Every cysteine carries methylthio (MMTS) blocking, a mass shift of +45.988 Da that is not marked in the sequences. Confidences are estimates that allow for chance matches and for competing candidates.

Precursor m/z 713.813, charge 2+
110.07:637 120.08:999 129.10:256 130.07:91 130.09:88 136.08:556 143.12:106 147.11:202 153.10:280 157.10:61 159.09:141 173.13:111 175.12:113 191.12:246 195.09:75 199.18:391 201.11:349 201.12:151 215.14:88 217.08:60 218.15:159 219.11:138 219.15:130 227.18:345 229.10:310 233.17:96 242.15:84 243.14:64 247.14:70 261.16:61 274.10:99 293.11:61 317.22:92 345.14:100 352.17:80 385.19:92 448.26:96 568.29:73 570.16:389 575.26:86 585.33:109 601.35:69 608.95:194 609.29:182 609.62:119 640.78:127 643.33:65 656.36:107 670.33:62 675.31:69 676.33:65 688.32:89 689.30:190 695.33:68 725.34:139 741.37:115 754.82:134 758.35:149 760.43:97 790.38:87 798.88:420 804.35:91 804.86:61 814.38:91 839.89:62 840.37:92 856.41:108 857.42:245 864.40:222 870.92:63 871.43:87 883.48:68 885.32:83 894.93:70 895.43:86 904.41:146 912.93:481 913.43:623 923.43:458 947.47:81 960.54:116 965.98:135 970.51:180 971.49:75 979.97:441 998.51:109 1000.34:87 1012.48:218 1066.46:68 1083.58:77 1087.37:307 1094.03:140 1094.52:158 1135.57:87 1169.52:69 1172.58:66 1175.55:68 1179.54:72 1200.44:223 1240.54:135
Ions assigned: 175.12 -> y1 +R, 570.16 -> y4 +PCC, 885.32 -> y7 +SLD, 1000.34 -> y8 +D, 1087.37 -> y9 +S, 1200.44 -> y10 +I, 227.18 -> b2 +IL, 199.18 -> a2
Candidate: ILISDSLDPCCR (prob. 90%)
Modified residues: only the fixed ones; Formula: C57H99N15O19S4; Theoretical neutral mass: 1425.6124 Da; Protein: D-3-phosphoglycerate dehydrogenase (Phgdh, O08651); Protein positions: 9-20; Precursor neutral mass: 1425.611 Da

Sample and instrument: The sample under study is from Rattus norvegicus. Proteins were proteolysed with trypsin. The instrument was Orbitrap Exploris 480, and the fragmentation method was HCD.